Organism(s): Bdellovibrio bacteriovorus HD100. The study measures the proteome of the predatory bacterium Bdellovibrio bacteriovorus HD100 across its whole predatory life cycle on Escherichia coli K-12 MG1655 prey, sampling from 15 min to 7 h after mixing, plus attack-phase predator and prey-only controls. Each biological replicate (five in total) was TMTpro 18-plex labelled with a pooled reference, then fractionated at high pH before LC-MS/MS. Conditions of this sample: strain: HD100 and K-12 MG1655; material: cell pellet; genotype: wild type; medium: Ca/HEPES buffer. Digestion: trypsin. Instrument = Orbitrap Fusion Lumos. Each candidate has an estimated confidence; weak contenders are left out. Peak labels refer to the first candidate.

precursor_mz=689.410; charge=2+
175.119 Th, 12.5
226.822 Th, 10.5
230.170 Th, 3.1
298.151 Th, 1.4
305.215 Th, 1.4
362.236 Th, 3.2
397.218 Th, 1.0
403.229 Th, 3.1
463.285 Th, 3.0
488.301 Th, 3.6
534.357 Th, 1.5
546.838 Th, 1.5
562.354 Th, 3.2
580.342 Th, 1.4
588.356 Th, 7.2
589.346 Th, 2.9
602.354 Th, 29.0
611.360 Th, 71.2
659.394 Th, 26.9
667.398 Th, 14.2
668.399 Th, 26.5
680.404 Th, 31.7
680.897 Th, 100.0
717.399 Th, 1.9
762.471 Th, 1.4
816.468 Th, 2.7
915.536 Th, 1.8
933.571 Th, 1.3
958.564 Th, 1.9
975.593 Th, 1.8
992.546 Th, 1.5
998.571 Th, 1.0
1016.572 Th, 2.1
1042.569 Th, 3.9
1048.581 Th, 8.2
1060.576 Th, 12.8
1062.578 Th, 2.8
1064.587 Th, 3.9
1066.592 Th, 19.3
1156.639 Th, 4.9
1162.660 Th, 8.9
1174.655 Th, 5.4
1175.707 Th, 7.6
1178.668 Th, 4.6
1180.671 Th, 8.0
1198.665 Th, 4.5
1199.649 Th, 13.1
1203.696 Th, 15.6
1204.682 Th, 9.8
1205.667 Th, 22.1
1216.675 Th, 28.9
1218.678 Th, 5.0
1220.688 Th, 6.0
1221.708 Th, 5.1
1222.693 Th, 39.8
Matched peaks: 175.119 is y1; 403.229 is y3; 717.399 is y6; 816.468 is y7; 915.536 is y8; 1016.572 is y9; 362.236 is b1; 463.285 is b2; 562.354 is b3; 762.471 is b5; 975.593 is b7; 488.301 is b7++; 1203.696 is b9; 602.354 is b9++; 998.571 is y9-H2O; 958.564 is b7-NH3; 534.357 is a3; 1175.707 is a9; 680.404 is p-H2O++; 680.897 is p-NH3++; 305.215 is intact tag
Peptide: (+304.21)-GTVVTGRVER
Estimated confidence: 0.99
Modifications: a TMTpro tag on the N-terminus | Chemical formula: C52[13C]7H105N17[15N]2O18 | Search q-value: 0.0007 | Source protein: Elongation factor Tu (tuf, Q6MJ00) | Observed mass: 1376.805 Da | Order not fixed by the main ion series: G6-R7, V8-E9